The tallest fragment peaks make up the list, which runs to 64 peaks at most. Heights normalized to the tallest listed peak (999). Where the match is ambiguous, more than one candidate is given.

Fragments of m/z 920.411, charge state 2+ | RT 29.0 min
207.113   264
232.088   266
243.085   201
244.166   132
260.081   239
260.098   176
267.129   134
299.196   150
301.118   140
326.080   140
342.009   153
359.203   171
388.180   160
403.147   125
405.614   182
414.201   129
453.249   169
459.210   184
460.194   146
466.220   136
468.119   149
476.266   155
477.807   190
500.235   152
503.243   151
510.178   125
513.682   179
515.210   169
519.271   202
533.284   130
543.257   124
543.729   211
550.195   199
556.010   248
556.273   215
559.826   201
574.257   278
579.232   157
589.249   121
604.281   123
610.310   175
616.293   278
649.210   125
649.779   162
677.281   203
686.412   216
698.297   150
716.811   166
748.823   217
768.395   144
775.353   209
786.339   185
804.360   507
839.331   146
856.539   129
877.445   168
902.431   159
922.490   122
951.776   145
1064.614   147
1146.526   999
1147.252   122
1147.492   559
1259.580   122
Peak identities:
207.113,a2
786.339,y10-H2O
804.360,y10
1146.526,y14
1259.580,y15
Peptide candidates:
1) AYSGSDLPSGTSGGGGADGAR (0.60)

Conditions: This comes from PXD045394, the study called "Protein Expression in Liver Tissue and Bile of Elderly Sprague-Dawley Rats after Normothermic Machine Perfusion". Taxon: Rattus norvegicus. Conditions of this sample: strain: Sprague-Dawley; material: liver tissue. Cleaved with trypsin. MS used: impact II.